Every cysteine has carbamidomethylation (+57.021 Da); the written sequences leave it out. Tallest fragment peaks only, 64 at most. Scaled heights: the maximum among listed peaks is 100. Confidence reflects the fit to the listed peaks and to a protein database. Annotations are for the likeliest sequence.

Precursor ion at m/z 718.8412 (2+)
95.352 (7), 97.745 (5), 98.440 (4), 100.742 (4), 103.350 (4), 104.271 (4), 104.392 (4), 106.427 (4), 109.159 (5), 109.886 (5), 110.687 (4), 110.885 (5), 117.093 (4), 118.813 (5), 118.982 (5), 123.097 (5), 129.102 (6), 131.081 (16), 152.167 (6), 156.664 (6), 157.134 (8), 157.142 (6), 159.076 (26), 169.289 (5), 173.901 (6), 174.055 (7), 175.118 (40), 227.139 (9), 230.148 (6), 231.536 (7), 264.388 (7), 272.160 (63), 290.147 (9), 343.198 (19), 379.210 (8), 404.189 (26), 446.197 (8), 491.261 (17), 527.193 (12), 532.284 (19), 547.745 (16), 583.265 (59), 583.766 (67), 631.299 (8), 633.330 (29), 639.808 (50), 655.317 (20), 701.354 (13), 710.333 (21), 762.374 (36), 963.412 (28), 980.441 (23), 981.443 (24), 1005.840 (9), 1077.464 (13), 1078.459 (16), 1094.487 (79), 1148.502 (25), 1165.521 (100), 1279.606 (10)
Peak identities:
- a2, 131.081
- b2, 159.076
- y1, 175.118
- int TK, 230.148
- b3, 272.160
- y2, 290.147
- b4, 343.198
- y3, 404.189
- y4, 532.284
- y8++, 547.745
- y9++, 583.265
- y9++ 13C, 583.766
- y10-NH3++, 631.299
- y5, 633.330
- y10++, 639.808
- prec-NH3++, 710.333
- y6, 762.374
- y7-NH3, 963.412
- y7, 980.441
- y7 13C, 981.443
- y8-NH3, 1077.464
- y8-NH3 13C, 1078.459
- y8, 1094.487
- y9-NH3, 1148.502
- y9, 1165.521
Suggested sequence: SAIANW(+31.99)ETKNDR, 90%
Precursor error: -0.9 ppm; Intensity explained: 77%; Bonds covered: 10 of 11; Organism: Prevotella intermedia; Order taken from the database: S1-A2

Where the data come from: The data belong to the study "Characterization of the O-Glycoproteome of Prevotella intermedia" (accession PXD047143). The sample derives from Prevotella intermedia ATCC 25611 = DSM 20706. Sample conditions: strain: ATCC 25611. Cleavage enzyme: trypsin. Spectrometer: Orbitrap Fusion Lumos.